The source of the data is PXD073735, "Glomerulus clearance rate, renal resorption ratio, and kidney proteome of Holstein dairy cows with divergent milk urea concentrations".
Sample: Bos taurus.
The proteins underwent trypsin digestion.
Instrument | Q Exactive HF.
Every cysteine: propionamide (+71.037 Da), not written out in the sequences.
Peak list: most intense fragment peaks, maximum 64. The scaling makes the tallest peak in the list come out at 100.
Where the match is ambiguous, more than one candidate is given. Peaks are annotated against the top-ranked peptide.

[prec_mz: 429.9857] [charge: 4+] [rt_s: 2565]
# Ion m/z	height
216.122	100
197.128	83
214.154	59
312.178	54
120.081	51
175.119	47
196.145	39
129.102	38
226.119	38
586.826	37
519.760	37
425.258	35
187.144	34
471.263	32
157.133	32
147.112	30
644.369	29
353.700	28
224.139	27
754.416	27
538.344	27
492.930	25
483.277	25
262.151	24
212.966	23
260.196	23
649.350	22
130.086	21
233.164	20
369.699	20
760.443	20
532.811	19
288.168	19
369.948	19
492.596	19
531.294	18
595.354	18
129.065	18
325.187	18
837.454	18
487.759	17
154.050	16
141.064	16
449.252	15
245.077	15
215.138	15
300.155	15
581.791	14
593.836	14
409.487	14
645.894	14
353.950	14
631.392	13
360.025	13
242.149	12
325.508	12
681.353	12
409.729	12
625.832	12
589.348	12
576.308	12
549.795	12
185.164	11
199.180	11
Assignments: y1 at 175.119, a2 at 214.154, b2-H2O at 224.139, b2 at 242.149, y2 at 312.178, y5-H2O^2+ at 325.187, y12^4+ at 369.699, y12^4+ M+1 at 369.948, y3 at 425.258, b4-H2O at 449.252, y8-CH4SO^2+ at 487.759, y12^3+ at 492.596, y12^3+ M+1 at 492.930, y8^2+ at 519.760, y4 at 538.344, y9^2+ at 576.308, y10-CH4SO^2+ at 593.836, y10^2+ at 625.832, y11-NH3^2+ at 681.353, y6 at 754.416, y7-CH4SO at 837.454
Best candidate: QLPQVLHM(+15.99)SELLHR, high
Precursor error: -0.2 ppm
Matched intensity: 33%
Backbone bonds with an ion: 9 of 13
Protein match: SKI2 subunit of superkiller complex (SKIC2, A0ABI0P467)
Position in protein: 617-630
Taxon: Bos taurus
Measured neutral mass: 1715.914 Da